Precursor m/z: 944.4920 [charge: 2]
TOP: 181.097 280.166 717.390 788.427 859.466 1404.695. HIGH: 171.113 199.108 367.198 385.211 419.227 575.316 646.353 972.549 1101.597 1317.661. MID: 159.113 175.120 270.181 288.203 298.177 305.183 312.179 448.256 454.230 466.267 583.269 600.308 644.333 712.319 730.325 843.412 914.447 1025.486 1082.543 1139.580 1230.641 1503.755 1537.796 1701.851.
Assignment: SVPTVSSEELAAAAGVNSAK
Chance of being right: 99%
PTMs: none | Monoisotopic mass: 1886.9585 Da | Precursor error: +5.8 ppm | Intensity explained: 81% | Bonds covered: 14 of 19 | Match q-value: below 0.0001 | Taxon: Streptomyces peucetius | Residues the ladder does not order: S1-V2, P3-T4, G15-V16, S18-K20
Matched peaks: 159.113 a2, 171.113 PT-CO internal, 181.097 PT-H2O internal, 199.108 PT internal, 280.166 VPT-H2O internal, 298.177 VPT internal, 305.183 y3, 367.198 b4-H2O, 385.211 b4, 419.227 y4, 466.267 b5-H2O, 575.316 y6, 646.353 y7, 717.390 y8, 788.427 y9, 859.466 y10, 972.549 y11, 1082.543 b11-H2O, 1101.597 y12, 1230.641 y13, 1317.661 y14, 1404.695 y15, 1503.755 y16, 1701.851 y18

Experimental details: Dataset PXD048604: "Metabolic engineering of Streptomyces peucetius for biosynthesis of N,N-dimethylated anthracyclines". Sample organism: Streptomyces peucetius subsp. caesius. The peptides come from proteins digested with trypsin. Which instrument and fragmentation? Q Exactive HF and HCD.